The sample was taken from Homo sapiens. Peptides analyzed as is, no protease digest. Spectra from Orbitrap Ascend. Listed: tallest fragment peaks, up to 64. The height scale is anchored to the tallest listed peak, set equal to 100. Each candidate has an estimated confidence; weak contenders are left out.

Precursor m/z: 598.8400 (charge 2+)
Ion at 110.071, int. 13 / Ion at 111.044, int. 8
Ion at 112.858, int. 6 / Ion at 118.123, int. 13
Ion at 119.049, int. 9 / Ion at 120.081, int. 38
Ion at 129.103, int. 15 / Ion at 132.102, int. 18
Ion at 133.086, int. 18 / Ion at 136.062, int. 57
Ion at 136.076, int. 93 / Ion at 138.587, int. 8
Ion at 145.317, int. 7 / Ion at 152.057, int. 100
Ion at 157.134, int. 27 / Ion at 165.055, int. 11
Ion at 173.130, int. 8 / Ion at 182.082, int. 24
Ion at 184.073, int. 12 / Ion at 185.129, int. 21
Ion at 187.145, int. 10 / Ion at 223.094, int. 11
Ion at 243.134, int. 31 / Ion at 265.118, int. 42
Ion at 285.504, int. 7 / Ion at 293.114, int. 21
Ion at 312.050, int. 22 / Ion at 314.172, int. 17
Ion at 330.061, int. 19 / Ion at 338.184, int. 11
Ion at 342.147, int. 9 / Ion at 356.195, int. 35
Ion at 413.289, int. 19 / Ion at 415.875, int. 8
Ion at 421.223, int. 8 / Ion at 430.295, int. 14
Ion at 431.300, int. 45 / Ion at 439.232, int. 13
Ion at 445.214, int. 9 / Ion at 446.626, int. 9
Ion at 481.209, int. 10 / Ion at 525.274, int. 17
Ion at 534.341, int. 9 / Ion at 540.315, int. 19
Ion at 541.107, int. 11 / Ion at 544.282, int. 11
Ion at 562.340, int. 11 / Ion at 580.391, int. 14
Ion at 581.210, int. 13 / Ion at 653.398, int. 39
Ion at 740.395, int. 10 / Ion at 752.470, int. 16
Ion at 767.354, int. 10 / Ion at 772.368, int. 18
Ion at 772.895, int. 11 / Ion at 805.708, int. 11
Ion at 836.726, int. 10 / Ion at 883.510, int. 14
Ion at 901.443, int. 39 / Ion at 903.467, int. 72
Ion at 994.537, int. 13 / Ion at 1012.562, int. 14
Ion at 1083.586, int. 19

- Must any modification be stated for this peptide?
  No modification to report.

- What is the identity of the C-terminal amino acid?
  The residue is leucine or isoleucine (L/I).

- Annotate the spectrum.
  132.102 (y1 +L) | 356.195 (y3 +HS) | 540.315 (y5 +AI) | 653.398 (y6 +L) | 752.470 (y7 +V) | 883.510 (y8 +M) | 1012.562 (y9 +E) | 1083.586 (y10 +A) | 185.129 (b2 +LA) | 314.172 (b3 +E) | 445.214 (b4 +M) | 544.282 (b5 +V) | 338.184 (y3-H2O) | 994.537 (y9-H2O) | 157.134 (a2) | 110.071 (imm. H)

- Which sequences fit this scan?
  LAEMVLAIHSL - secure, 99%

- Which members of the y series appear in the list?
  y1, y3, y5, y6, y7, y8, y9 and y10.